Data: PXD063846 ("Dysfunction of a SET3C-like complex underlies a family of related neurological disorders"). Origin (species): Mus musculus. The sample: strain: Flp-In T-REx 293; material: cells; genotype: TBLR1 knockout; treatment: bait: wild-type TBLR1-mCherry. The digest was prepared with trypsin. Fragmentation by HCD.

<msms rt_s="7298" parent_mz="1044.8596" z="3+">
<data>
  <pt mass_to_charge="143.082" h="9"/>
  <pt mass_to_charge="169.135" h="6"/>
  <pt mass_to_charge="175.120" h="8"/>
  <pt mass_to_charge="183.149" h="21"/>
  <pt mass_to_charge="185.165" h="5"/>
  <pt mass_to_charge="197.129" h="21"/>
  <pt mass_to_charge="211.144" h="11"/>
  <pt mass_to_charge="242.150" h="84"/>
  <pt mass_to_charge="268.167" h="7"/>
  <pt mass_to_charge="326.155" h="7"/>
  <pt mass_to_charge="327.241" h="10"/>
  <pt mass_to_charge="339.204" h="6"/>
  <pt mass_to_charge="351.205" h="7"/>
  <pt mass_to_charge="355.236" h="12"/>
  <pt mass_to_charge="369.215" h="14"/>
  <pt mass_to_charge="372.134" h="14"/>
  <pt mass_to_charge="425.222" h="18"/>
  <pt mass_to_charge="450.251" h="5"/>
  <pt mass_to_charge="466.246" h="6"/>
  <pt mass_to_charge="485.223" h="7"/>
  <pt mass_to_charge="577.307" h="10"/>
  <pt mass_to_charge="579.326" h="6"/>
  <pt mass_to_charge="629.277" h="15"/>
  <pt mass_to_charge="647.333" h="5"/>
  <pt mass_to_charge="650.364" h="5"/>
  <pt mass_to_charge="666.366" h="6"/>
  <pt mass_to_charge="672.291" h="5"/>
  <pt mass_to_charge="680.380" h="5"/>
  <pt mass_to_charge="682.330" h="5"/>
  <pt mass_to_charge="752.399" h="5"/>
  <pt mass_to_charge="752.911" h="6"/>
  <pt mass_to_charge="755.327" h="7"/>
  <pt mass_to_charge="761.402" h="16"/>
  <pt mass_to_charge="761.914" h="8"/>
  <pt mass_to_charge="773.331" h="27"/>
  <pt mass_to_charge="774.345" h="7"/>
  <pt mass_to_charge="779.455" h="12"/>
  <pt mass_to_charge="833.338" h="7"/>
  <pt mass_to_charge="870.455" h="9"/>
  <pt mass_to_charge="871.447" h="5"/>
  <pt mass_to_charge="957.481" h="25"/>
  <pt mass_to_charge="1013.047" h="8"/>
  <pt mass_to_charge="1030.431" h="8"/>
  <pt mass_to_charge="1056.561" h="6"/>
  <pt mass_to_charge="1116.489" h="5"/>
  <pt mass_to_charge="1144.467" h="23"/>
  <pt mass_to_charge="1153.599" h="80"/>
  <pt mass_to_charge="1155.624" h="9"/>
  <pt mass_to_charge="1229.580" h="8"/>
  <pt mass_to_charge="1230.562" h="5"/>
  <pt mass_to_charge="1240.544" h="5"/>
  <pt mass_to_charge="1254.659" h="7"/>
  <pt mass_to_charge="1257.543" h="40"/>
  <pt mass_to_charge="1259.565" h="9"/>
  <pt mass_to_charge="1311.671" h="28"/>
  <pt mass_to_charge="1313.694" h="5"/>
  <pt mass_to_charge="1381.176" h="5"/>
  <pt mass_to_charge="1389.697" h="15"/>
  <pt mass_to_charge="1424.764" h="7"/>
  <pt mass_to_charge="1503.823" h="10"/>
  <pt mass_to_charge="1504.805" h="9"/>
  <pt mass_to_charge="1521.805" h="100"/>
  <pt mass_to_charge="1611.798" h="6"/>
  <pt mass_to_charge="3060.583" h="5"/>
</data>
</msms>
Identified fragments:
mz,ion
175.120,y1
466.246,y3
579.326,y4
650.364,y5
870.455,y7
957.481,y8
1056.561,y9
1153.599,y10
577.307,y10^2
1254.659,y11
1311.671,y12
1424.764,y13
1521.805,y14
761.402,y14^2
1389.697,y25^2
143.082,b2
242.150,b3
355.236,b4
680.380,b7
779.455,b8
1611.798,b15
647.333,y12-18^2
1503.823,y14-18
1504.805,y14-17
752.399,y14-18^2
752.911,y14-17^2
1381.176,y25-17^2
327.241,a4
169.135,int. PV-28
183.149,int. IP-28
197.129,int. PV
211.144,int. IP
268.167,int. PIG
326.155,int. PPM
369.215,int. PIGT
372.134,int. PC[Carbamidomethyl]N
425.222,int. PPMV
485.223,int. PC[Carbamidomethyl]NI
672.291,int. PPMVSC[Carbamidomethyl]
Peptide: AAVIPPMVSC[Carbamidomethyl]TPC[Carbamidomethyl]NIPIGTPVSGYALYQR [99%]
Precursor mass error: -1.2 ppm
Explained intensity: 73%
Bonds covered: 17 of 28
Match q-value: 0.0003
Source protein: Nuclear receptor corepressor 1 (Ncor1, Q60974)
Position in protein: 946-974